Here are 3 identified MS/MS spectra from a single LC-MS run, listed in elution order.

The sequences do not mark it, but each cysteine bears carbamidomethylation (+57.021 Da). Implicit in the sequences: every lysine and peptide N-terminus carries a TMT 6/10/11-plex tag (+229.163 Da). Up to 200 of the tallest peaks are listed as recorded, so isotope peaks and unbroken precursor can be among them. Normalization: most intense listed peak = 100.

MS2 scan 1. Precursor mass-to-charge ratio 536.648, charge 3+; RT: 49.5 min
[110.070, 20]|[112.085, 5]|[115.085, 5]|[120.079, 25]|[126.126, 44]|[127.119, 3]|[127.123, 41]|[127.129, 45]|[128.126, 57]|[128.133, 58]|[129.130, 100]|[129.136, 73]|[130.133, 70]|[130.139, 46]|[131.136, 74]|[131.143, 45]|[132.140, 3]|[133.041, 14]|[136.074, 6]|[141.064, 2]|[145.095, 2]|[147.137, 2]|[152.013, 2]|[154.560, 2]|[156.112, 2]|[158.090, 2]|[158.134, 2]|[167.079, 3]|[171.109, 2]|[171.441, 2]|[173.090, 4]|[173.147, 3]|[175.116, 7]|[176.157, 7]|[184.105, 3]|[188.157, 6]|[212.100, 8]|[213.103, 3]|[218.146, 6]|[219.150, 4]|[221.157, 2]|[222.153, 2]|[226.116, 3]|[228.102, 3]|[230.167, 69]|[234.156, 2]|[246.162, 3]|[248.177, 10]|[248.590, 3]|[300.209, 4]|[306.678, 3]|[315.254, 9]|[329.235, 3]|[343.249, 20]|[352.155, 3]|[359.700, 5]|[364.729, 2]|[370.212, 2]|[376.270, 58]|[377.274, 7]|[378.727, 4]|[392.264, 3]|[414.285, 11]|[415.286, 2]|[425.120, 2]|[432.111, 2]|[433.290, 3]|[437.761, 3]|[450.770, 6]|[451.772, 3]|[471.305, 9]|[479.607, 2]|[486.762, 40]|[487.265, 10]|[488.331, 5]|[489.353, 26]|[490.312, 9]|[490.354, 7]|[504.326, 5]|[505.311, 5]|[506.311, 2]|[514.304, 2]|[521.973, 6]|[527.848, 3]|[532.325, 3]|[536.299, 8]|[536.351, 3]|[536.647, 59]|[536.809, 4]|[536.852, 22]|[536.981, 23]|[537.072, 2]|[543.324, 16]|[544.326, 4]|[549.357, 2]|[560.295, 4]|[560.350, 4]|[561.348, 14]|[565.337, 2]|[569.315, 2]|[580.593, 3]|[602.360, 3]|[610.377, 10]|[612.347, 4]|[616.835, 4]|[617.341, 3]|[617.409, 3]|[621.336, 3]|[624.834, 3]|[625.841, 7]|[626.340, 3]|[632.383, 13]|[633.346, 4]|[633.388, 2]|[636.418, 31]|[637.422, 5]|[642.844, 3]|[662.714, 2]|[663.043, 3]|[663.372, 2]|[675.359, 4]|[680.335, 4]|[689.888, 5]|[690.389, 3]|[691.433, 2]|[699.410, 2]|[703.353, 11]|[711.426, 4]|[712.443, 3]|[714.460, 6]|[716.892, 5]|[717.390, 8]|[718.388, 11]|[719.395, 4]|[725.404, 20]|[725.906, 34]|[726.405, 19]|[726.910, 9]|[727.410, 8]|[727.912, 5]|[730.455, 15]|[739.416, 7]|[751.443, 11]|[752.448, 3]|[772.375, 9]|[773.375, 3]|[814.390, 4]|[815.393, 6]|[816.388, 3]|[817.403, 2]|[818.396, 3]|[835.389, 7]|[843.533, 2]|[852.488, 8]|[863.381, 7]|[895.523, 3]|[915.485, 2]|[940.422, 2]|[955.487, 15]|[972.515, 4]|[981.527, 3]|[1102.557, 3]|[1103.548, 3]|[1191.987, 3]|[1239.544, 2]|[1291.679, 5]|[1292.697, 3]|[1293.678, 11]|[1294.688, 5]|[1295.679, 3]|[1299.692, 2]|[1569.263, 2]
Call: IQRETDFLK - 99%
Molecular formula: C67[13C]8H124N16[15N]2O20 | Explained intensity: 64% | Cleavages seen: 8 of 8 | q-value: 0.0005
Fragment matches: R-NH3 immonium at 112.085 | F immonium at 120.079 | reporter ion at 126.126 | reporter ion at 127.119 | reporter ion at 127.123 | reporter ion at 127.129 | reporter ion at 128.126 | reporter ion at 128.133 | reporter ion at 129.130 | reporter ion at 129.136 | reporter ion at 130.133 | reporter ion at 130.139 | reporter ion at 131.136 | reporter ion at 131.143 | reporter ion iso1 at 132.140 | whole tag at 230.167 | a1 at 315.254 | b1 at 343.249 | b4-NH3^2 at 370.212 | y1 at 376.270 | y1 iso1 at 377.274 | b4^2 at 378.727 | b2 at 471.305 | b6^2 at 486.762 | b6^2 iso1 at 487.265 | y2 at 489.353 | y2 iso1 at 490.354 | p^3 at 536.647 | p^3 iso1 at 536.981 | b7^2 at 560.295 | y7^2 at 569.315 | b3-NH3 at 610.377 | b8^2 at 616.835 | b8^2 iso1 at 617.341 | y8-NH3^2 at 624.834 | y8^2 at 633.346 | y3 at 636.418 | y3 iso1 at 637.422 | b4-NH3 at 739.416 | y4 at 751.443 | y4 iso1 at 752.448 | y5 at 852.488 | b6-NH3 at 955.487 | b6 at 972.515 | y6 at 981.527 | b7-NH3 at 1102.557

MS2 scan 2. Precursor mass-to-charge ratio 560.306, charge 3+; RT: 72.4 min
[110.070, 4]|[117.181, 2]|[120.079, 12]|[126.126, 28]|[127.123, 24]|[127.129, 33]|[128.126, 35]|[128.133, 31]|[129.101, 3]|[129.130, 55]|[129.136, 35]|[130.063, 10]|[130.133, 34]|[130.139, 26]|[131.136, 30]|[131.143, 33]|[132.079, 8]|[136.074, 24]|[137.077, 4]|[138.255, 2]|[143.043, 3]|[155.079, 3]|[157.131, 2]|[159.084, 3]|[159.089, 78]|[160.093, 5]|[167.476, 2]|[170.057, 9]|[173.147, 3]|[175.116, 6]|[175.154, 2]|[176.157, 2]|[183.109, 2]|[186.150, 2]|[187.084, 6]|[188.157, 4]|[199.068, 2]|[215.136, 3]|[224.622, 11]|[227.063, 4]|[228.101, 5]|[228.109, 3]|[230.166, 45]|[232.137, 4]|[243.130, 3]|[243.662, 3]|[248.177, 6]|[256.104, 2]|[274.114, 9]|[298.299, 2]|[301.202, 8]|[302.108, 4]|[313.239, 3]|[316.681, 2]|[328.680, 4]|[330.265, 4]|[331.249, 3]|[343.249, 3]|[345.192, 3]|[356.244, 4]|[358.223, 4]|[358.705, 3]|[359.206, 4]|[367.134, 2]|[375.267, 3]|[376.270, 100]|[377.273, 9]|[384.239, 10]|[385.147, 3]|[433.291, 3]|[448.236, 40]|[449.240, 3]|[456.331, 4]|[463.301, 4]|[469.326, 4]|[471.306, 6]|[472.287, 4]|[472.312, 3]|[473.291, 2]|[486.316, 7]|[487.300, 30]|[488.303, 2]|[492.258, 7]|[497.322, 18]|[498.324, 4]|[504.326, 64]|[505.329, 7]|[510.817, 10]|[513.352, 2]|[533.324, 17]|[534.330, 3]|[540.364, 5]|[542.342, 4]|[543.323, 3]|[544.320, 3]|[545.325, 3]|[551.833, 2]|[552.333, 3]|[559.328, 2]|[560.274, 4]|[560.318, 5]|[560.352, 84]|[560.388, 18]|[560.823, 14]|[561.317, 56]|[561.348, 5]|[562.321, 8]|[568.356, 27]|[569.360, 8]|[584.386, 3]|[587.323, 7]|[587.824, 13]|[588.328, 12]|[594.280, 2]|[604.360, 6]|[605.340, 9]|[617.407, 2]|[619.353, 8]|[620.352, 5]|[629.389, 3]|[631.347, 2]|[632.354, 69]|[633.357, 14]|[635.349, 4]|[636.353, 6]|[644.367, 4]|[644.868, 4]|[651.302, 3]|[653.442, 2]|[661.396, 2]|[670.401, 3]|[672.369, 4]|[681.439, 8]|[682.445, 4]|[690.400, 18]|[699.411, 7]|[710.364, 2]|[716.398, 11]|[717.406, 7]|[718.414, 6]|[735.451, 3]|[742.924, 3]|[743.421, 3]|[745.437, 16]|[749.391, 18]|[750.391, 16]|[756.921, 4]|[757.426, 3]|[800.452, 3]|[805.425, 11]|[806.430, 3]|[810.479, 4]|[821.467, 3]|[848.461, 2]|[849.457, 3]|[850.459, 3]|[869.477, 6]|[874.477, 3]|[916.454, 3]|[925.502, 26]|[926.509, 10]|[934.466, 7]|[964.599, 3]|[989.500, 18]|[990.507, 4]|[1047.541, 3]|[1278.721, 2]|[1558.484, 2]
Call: AM(ox)LAIEDWQK - 99%
Molecular formula: C70[13C]8H125N15[15N]2O21S | Explained intensity: 62% | Cleavages seen: 8 of 9 | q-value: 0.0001
Fragment matches: reporter ion at 126.126 | reporter ion at 127.123 | reporter ion at 127.129 | reporter ion at 128.126 | reporter ion at 128.133 | reporter ion at 129.130 | reporter ion at 129.136 | reporter ion at 130.133 | reporter ion at 130.139 | reporter ion at 131.136 | reporter ion at 131.143 | W immonium at 159.089 | W immonium iso1 at 160.093 | IE-CO internal at 215.136 | whole tag at 230.166 | IE internal at 243.130 | DW-CO internal at 274.114 | b1 at 301.202 | DW internal at 302.108 | y1 at 376.270 | y1 iso1 at 377.273 | b2-CH4SO at 384.239 | b2 at 448.236 | b2 iso1 at 449.240 | y2-H2O at 486.316 | y2-NH3 at 487.300 | y2-NH3 iso1 at 488.303 | b3-CH4SO at 497.322 | b3-CH4SO iso1 at 498.324 | y2 at 504.326 | y2 iso1 at 505.329 | a3 at 533.324 | a3 iso1 at 534.330 | b4-CH4SO at 568.356 | b4-CH4SO iso1 at 569.360 | a4 at 604.360 | b4 at 632.354 | b4 iso1 at 633.357 | b5-CH4SO at 681.439 | b5-CH4SO iso1 at 682.445 | y3 at 690.400 | b5 at 745.437 | y4 at 805.425 | y4 iso1 at 806.430 | b6-CH4SO at 810.479 | b6 at 874.477 | y5-H2O at 916.454 | b7-CH4SO at 925.502 | b7-CH4SO iso1 at 926.509 | y5 at 934.466 | b7 at 989.500 | b7 iso1 at 990.507 | y6 at 1047.541

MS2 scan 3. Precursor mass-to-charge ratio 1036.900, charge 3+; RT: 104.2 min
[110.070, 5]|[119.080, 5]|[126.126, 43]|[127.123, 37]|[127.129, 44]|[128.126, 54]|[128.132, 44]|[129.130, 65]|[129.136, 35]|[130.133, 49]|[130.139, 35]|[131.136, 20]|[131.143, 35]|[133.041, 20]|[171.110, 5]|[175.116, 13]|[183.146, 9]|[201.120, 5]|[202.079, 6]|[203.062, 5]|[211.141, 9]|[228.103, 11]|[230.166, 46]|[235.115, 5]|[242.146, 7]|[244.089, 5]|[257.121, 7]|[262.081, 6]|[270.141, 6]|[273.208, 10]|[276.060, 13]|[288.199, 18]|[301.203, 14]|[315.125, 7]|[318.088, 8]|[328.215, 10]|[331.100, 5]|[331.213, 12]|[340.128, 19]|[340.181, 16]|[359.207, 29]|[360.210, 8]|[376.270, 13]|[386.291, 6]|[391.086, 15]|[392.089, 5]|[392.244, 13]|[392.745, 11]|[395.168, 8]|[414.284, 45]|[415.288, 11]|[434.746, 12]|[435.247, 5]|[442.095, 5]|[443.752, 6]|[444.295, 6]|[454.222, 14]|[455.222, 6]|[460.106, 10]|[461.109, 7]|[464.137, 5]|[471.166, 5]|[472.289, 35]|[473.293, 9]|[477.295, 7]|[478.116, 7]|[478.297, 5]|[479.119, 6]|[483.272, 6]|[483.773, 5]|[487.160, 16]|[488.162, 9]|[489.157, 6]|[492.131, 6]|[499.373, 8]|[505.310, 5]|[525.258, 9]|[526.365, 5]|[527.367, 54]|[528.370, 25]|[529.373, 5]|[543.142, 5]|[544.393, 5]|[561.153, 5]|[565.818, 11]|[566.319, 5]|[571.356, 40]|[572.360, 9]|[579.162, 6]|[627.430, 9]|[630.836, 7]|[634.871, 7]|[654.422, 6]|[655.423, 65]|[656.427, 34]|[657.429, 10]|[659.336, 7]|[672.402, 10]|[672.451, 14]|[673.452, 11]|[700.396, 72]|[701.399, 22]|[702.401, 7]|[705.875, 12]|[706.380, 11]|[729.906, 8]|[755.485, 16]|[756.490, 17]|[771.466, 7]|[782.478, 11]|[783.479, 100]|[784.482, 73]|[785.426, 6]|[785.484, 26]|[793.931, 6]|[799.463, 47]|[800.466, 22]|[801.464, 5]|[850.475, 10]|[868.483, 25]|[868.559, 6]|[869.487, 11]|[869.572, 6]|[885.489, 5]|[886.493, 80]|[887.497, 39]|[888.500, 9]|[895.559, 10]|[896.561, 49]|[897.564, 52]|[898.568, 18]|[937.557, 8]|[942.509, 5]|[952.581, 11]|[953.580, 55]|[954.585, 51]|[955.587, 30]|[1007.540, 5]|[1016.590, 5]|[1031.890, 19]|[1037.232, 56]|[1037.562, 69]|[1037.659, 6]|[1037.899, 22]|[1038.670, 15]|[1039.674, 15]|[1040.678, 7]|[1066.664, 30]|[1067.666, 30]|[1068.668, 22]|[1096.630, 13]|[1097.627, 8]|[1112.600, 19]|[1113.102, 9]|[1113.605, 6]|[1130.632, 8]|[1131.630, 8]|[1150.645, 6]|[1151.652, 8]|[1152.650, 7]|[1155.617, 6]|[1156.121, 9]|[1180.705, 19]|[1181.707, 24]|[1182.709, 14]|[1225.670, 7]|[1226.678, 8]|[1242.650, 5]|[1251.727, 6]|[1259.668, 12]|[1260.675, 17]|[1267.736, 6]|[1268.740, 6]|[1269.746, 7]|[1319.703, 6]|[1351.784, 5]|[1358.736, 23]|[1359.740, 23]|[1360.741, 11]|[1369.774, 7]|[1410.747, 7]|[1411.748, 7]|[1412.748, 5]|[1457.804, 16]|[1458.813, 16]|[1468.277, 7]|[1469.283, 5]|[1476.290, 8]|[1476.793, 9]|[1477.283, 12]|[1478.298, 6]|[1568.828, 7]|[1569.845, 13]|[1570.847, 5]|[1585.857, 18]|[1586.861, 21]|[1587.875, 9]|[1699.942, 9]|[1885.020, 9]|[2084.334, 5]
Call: ELVEVSPLENAIQVVENKNQELR - 99%
Molecular formula: C130[13C]8H232N34[15N]2O44 | Explained intensity: 43% | Cleavages seen: 19 of 22 | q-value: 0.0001
Fragment matches: reporter ion at 126.126 | reporter ion at 127.123 | reporter ion at 127.129 | reporter ion at 128.126 | reporter ion at 128.132 | reporter ion at 129.130 | reporter ion at 129.136 | reporter ion at 130.133 | reporter ion at 130.139 | reporter ion at 131.136 | reporter ion at 131.143 | y1 at 175.116 | whole tag at 230.166 | y2 at 288.199 | ENA internal at 315.125 | a1 at 331.213 | PLE internal at 340.181 | b1 at 359.207 | b1 iso1 at 360.210 | a2 at 444.295 | PLEN internal at 454.222 | PLEN internal iso1 at 455.222 | b2 at 472.289 | b2 iso1 at 473.293 | PLENA internal at 525.258 | y7^2 at 565.818 | y7^2 iso1 at 566.319 | b3 at 571.356 | b3 iso1 at 572.360 | y5 at 659.336 | a4 at 672.402 | b4 at 700.396 | b4 iso1 at 701.399 | b4 iso2 at 702.401 | a5 at 771.466 | b5 at 799.463 | b5 iso1 at 800.466 | b5 iso2 at 801.464 | b6-H2O at 868.483 | b6-H2O iso1 at 869.487 | y13^2 at 885.489 | b6 at 886.493 | b6 iso1 at 887.497 | b6 iso2 at 888.500 | y14^2 at 942.509 | y6 at 1016.590 | b8 at 1096.630 | b8 iso1 at 1097.627 | y7 at 1130.632 | y7 iso1 at 1131.630 | y18^2 at 1155.617 | y18^2 iso1 at 1156.121 | b9 at 1225.670 | b9 iso1 at 1226.678 | y8-NH3 at 1242.650 | y8 at 1259.668 | y20-H2O^2 at 1260.675 | y9 at 1358.736 | y9 iso1 at 1359.740 | y9 iso2 at 1360.741 | b11 at 1410.747 | b11 iso1 at 1411.748 | b11 iso2 at 1412.748 | y10 at 1457.804 | y10 iso1 at 1458.813 | y11-NH3 at 1568.828 | y11 at 1585.857 | y11 iso1 at 1586.861 | y11 iso2 at 1587.875

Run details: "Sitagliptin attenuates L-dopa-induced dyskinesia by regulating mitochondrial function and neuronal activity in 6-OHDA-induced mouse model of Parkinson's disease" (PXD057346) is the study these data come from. The sample was prepared from Mus musculus. Cleavage enzyme: trypsin. Note that the data were acquired on Orbitrap Exploris 240 with HCD fragmentation.